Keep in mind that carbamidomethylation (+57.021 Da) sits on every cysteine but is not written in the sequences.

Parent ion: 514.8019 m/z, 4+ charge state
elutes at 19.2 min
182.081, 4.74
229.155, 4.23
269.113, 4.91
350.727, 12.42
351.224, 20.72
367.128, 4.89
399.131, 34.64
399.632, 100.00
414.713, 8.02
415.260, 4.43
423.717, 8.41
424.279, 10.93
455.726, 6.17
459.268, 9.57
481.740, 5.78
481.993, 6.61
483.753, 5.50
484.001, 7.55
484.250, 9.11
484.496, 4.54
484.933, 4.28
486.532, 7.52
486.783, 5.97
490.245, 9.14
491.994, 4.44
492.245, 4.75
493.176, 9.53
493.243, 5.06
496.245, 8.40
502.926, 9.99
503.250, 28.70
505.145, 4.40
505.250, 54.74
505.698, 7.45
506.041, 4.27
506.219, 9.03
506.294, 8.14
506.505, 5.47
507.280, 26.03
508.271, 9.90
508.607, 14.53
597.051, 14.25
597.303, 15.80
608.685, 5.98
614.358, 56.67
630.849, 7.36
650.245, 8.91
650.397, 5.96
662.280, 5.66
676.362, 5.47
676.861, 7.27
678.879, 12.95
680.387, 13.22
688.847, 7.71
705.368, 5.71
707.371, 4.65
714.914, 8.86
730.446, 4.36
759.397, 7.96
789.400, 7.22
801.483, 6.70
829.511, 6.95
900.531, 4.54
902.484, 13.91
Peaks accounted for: y4 459.27 | y6²⁺ +IK 350.73 | y11²⁺ 650.40 | y12²⁺ +E 714.91 | b11²⁺ 614.36 | b12²⁺ +E 678.88
Matches:
* SKGNLKELQTKEIKNGRL, 90%
Calculated mass: 2055.1800 Da | Error: -0.7 ppm | Share of listed intensity explained: 14% | Bonds covered: 5 of 17 | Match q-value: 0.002 | From protein: Chlorophyll a-b binding protein, chloroplastic (LhcI-3, Q75VY8) | Taxon: Chlamydomonas reinhardtii | Stretches of unproven order: S1-K6, L8-K11, I13-K14, N15-L18

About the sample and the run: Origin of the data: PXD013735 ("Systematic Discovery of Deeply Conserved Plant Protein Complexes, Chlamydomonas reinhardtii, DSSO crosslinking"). Sample species: Chlamydomonas reinhardtii. Experimental condition: run type: fraction series; strain: UTEX 90; material: whole-cell native extract; treatment: DSSO crosslinking (0.5 mM, 1 hour); extract: size exclusion chromatography fraction of native extract; fraction: SEC fraction 13. The peptides result from digestion with chymotrypsin. Instrument: Orbitrap Fusion Lumos; fragmentation: CID.